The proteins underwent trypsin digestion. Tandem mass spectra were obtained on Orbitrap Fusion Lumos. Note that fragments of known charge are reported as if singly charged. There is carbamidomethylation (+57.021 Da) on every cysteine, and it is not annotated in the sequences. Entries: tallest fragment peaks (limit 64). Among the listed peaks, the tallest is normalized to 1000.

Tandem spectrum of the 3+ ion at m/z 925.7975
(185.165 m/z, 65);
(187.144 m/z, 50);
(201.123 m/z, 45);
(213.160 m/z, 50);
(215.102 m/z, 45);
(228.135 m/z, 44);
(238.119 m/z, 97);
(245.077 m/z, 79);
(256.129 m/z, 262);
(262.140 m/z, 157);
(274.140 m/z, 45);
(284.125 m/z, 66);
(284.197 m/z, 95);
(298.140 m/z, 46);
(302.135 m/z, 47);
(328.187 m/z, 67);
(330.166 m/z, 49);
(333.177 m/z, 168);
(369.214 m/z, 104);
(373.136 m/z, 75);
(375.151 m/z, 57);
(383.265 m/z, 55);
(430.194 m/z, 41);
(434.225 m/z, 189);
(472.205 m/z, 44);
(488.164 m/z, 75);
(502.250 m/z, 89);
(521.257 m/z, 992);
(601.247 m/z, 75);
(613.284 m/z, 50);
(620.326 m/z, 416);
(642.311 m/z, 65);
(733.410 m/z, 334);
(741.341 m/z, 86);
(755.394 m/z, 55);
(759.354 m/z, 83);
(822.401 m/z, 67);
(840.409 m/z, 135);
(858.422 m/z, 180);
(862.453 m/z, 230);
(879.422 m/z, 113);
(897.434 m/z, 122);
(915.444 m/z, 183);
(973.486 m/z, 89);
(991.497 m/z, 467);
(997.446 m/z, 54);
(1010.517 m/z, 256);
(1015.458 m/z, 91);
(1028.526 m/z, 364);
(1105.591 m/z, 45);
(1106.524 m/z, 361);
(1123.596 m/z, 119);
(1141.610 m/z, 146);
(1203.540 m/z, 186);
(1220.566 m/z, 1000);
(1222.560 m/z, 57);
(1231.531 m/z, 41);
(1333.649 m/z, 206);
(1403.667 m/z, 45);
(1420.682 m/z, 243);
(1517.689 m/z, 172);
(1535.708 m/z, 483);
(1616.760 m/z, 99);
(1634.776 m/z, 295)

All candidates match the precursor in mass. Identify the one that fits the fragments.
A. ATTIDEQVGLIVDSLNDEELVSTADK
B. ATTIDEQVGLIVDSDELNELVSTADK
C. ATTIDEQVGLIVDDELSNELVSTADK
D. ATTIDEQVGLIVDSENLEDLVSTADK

Answer: A (ATTIDEQVGLIVDSLNDEELVSTADK).

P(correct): 0.99
Annotated peaks:
1220.566 → y11
521.257 → y5
1535.708 → y14
991.497 → y9
620.326 → y6
1028.526 → b10
1106.524 → y10
733.410 → y7
1634.776 → y15
256.129 → b3-H2O
1010.517 → b10-H2O
1420.682 → y13
862.453 → y8
1333.649 → y12
434.225 → y4
1203.540 → y11-NH3
915.444 → b9
858.422 → b8
1517.689 → y14-H2O
333.177 → y3
262.140 → y2
1141.610 → b11
840.409 → b8-H2O
897.434 → b9-H2O
1123.596 → b11-H2O
369.214 → b4-H2O
1616.760 → y15-H2O
284.197 → int(GLI)
973.486 → y9-H2O
502.250 → b5
741.341 → b7-H2O
759.354 → b7
245.077 → int(DE)
373.136 → int(DEQ)
488.164 → int(NDEE)
328.187 → int(IVD)
284.125 → int(VDS-H2O)
185.165 → int(IV-CO)
375.151 → int(STAD)
383.265 → int(VGLI)
213.160 → int(IV)
613.284 → b6-H2O
330.166 → int(TID)
302.135 → int(VDS)
1403.667 → y13-NH3
274.140 → b3
215.102 → int(VD)
201.123 → int(SL)
472.205 → int(DEQV)
228.135 → int(QV)
430.194 → int(DSLN)